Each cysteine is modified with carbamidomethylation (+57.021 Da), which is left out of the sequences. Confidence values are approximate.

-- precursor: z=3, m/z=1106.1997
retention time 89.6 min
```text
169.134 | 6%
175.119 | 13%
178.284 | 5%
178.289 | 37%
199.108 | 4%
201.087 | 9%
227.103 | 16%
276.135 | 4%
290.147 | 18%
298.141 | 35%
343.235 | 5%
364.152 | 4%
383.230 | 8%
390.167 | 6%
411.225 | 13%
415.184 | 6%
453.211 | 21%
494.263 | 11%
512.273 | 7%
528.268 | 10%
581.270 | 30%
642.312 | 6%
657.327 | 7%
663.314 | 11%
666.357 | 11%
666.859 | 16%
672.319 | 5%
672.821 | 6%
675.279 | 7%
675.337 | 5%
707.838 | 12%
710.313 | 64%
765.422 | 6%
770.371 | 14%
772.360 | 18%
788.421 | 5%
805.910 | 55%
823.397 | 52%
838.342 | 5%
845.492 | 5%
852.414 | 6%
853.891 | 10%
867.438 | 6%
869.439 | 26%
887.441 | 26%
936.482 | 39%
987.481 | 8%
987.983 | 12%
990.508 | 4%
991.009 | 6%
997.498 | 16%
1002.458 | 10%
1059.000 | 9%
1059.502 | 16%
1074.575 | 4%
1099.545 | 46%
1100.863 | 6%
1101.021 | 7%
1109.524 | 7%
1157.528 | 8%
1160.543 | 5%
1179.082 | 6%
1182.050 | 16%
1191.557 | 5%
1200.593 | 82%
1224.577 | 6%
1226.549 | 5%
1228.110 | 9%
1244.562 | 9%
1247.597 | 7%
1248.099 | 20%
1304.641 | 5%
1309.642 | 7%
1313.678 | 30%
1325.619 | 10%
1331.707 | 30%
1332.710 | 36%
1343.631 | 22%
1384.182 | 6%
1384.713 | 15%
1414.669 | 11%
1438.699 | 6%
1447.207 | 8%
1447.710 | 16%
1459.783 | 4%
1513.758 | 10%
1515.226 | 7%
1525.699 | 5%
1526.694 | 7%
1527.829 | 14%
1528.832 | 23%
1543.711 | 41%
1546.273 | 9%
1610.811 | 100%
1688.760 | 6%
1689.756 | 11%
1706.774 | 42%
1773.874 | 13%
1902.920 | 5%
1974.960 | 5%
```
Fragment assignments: y1 (175.119), y2 (290.147), y3 (453.211), y4 (581.270), y5 (710.313), y6 (823.397), y7 (936.482), y8 (1099.545), y9 (1200.593), y10 (1313.678), y11 (1384.713), y12 (1513.758), y13 (1610.811), y13^2 (805.910), y14 (1773.874), y14^2 (887.441), y15 (1902.920), y16^2 (987.481), y19^2 (1160.543), y20^2 (1224.577), b4 (415.184), b5 (528.268), b6 (642.312), b7 (770.371), b8 (869.439), b9 (997.498), b10 (1157.528), b11 (1244.562), b12 (1343.631), b13 (1414.669), b14 (1543.711), b15 (1706.774), b8-NH3 (852.414), b11-H2O (1226.549), b12-H2O (1325.619), b14-H2O (1525.699), b14-NH3 (1526.694), b15-H2O (1688.760), b15-NH3 (1689.756), internal-PE-CO (199.108), internal-AE (201.087), internal-PE (227.103), internal-PEA (298.141), internal-AEY (364.152), internal-EYP (390.167), internal-PEAI (411.225), internal-PEAIT (512.273), internal-PEAITY (675.337), y16^2 iso1 (987.983)
Sequence: IEDGINQVQCSVAEYPEAITYLLEQYDR
Match probability: 99%
Modified residues: only the fixed ones; Monoisotopic mass: 3315.5605 Da; Mass error: +5.0 ppm; Share of listed intensity explained: 66%; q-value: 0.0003; Protein's organism: Escherichia coli; Precursor neutral mass: 3315.577 Da
Probably co-isolated: GGHPVNSVLNVTQAEQTFVFDNVYFQPVPALLCEFSAPVK, 4+, precursor 1105.56. Ions: y3 (343.235), b11 (1074.575), y12 (1331.707), y14 (1527.829)

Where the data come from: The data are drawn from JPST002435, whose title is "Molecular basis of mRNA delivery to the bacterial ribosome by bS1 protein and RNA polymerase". Species of origin: Escherichia coli. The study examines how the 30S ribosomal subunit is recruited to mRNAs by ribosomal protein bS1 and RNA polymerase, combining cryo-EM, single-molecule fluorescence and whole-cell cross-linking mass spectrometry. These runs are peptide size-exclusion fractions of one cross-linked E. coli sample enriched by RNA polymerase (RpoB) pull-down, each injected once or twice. The sample: fraction: peptide SEC fraction 5. Peptides were produced with trypsin as the protease. Mass spectrometer Orbitrap Fusion Lumos, fragmentation HCD.